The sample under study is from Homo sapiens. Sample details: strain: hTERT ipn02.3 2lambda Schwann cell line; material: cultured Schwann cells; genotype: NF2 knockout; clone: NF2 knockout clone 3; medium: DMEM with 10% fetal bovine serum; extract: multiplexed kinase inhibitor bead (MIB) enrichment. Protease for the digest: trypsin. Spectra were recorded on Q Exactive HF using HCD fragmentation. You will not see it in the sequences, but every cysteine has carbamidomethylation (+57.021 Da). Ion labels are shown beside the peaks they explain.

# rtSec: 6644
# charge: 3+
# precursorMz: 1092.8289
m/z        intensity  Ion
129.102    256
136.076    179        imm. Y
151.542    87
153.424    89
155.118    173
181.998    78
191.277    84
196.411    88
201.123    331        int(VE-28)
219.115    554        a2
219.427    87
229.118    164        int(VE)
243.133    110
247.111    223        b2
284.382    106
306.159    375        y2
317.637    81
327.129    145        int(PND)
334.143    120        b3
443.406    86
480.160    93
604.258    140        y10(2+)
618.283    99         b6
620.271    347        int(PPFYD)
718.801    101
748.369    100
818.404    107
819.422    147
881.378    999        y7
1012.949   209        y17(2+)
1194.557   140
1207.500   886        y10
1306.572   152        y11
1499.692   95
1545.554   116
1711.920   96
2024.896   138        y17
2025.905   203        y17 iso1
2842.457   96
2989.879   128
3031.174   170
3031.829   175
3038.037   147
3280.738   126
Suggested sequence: M[Oxidation]VSNGIVEDYKPPFYDVVPNDPSFEDMR
Confidence: 90%
Mass error: -4.3 ppm
Share of listed intensity explained: 62%
Cleavages seen: 8 of 27
From protein: Activin receptor type-1 (ACVR1, Q04771)
Position in protein: 418-445
Precursor neutral mass: 3275.465 Da